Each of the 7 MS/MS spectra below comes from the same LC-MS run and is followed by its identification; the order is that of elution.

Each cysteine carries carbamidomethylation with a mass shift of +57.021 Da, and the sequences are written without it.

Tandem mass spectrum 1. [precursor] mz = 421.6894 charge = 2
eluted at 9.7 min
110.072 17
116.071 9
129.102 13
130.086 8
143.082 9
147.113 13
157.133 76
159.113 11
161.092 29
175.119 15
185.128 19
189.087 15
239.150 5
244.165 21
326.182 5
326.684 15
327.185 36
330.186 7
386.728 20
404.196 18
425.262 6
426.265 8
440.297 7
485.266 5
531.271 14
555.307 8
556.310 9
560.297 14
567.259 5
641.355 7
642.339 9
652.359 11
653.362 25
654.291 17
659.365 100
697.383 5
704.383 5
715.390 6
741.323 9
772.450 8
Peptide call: TSSYCPK
Confidence: 0.99
Formula: C35H55N9O13S | Precursor mass error: +0.3 ppm | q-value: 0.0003 | Protein's organism: Phaffia rhodozyma | Measured neutral mass: 841.364 Da
Fragment annotation:
129.10  y1-H2O
130.09  y1-NH3
147.11  y1
161.09  a2
189.09  b2
244.17  y2
404.20  y3
567.26  y4
654.29  y5
741.32  y6

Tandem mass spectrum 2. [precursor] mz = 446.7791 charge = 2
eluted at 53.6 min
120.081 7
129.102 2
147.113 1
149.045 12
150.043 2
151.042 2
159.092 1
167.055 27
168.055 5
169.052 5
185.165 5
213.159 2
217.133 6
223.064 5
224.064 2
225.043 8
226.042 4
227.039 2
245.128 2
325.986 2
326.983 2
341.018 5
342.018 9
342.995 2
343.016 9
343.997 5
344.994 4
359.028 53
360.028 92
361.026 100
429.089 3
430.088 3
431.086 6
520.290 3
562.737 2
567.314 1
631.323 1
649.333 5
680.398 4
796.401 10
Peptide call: VIIFTATK
Confidence: 0.90
Formula: C43H73N9O11 | Precursor mass error: +0.8 ppm | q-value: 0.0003 | Protein's organism: Phaffia rhodozyma | Measured neutral mass: 891.544 Da
Fragment annotation:
120.08  Imm-F
129.10  y1-H2O
147.11  y1
185.17  a2
213.16  b2
567.31  y5
680.40  y6

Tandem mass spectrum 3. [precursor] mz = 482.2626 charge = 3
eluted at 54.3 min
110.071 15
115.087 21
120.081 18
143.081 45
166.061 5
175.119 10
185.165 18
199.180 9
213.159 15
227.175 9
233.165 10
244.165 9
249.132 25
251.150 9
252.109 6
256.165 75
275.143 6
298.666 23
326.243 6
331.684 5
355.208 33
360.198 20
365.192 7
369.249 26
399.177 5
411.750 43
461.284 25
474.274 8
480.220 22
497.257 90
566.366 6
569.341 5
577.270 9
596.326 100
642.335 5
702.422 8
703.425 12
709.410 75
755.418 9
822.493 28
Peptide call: IHDNPILNHFPK
Confidence: 0.90
Formula: C67H101N19O17 | Precursor mass error: +2.5 ppm | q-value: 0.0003 | Protein's organism: Phaffia rhodozyma | Measured neutral mass: 1443.766 Da
Fragment annotation:
110.07  Imm-H
120.08  Imm-F
244.17  y2
251.15  b2
480.22  b4
577.27  b5
642.34  y5
755.42  y6

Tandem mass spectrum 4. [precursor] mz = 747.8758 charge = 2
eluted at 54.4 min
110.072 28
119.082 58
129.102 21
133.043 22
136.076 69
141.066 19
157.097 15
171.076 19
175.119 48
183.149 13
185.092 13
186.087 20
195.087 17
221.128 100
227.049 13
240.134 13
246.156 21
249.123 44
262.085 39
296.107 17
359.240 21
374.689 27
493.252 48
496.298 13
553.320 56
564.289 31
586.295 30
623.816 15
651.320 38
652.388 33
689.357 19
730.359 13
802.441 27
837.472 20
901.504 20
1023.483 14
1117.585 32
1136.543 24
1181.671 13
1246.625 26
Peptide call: TFESEVLNANKDK
Confidence: 0.90
Formula: C64H103N17O24 | Precursor mass error: +0.6 ppm | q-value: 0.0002 | Protein's organism: Phaffia rhodozyma | Measured neutral mass: 1493.737 Da
Fragment annotation:
129.10  y1-H2O
221.13  a2
249.12  b2
623.82  y11++
689.36  y6
802.44  y7
901.50  y8
1117.59  y10
1246.63  y11

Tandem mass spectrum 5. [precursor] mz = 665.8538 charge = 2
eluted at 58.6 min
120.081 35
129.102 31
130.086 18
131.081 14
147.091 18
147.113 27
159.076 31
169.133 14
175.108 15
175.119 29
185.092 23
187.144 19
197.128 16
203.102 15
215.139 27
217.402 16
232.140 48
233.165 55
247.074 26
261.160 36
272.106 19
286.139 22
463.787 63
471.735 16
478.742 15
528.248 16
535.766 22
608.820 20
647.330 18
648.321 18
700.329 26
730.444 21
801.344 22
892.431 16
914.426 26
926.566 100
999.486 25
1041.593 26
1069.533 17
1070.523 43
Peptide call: GTMDPVEK(gg)VLK
Confidence: 0.98
Formula: C57H99N15O19S | Precursor mass error: -2.4 ppm | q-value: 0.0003 | Protein's organism: Phaffia rhodozyma | Measured neutral mass: 1329.693 Da
Fragment annotation:
129.10  y1-H2O
130.09  y1-NH3
131.08  a2
147.11  y1
159.08  b2
272.11  b3-H2O
463.79  y7++
730.44  y5
926.57  y7
1041.59  y8

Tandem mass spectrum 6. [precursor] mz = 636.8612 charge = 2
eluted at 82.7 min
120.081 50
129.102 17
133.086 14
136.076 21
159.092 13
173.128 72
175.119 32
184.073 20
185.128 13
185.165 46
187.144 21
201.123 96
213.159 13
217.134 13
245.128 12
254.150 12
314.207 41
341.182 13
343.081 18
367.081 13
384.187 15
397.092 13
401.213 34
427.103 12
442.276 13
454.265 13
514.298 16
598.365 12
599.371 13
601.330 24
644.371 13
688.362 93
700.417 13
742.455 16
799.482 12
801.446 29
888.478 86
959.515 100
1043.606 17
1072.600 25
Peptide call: SLIASISSLPER
Confidence: 0.99
Formula: C55H97N15O19 | Precursor mass error: -0.5 ppm | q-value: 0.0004 | Protein's organism: Phaffia rhodozyma | Measured neutral mass: 1271.708 Da
Fragment annotation:
173.13  a2
175.12  y1
185.13  internal IA
201.12  b2
314.21  b3
384.19  y3-NH3
401.21  y3
454.27  b5-H2O
514.30  y4
601.33  y5
688.36  y6
801.45  y7
888.48  y8
959.52  y9
1072.60  y10

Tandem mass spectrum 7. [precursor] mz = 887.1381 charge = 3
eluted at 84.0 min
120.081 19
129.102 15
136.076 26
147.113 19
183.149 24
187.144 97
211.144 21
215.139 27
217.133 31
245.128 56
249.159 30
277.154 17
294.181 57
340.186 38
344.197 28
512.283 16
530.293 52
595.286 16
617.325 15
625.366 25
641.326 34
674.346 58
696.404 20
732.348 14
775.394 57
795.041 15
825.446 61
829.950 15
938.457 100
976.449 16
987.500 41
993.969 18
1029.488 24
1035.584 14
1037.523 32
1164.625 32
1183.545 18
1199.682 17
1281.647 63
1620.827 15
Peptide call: TLPATK(gg)LAEPIEPFVYTGSPSAQK
Confidence: 0.90
Formula: C121H191N29O38 | Precursor mass error: +0.7 ppm | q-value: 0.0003 | Protein's organism: Phaffia rhodozyma | Measured neutral mass: 2658.392 Da
Fragment annotation:
120.08  Imm-F
129.10  y1-H2O
136.08  Imm-Y
147.11  y1
183.15  internal LP-CO
187.14  a2
211.14  internal LP
215.14  b2
217.13  internal PF-CO
245.13  internal PF
294.18  b3-H2O
340.19  internal EPI
344.20  internal PFV
512.28  y5-H2O
530.29  y5
617.33  y6
625.37  b11++
641.33  y12++
674.35  y7
696.40  internal PATK(gg)LA
775.39  y8
938.46  y9
1037.52  y10
1281.65  y12
1620.83  y15

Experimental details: The biological source of the sample is Phaffia rhodozyma. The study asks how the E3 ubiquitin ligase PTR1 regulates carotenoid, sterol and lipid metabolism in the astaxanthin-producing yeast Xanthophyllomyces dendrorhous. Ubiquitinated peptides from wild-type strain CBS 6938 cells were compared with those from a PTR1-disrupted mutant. Conditions of this sample: strain: CBS 6938; material: cells; time: 12 h culture; extract: K-ε-GG ubiquitin remnant peptide enrichment. The peptides come from proteins digested with trypsin. Precursors were fragmented using HCD; instrument: Q Exactive HF-X.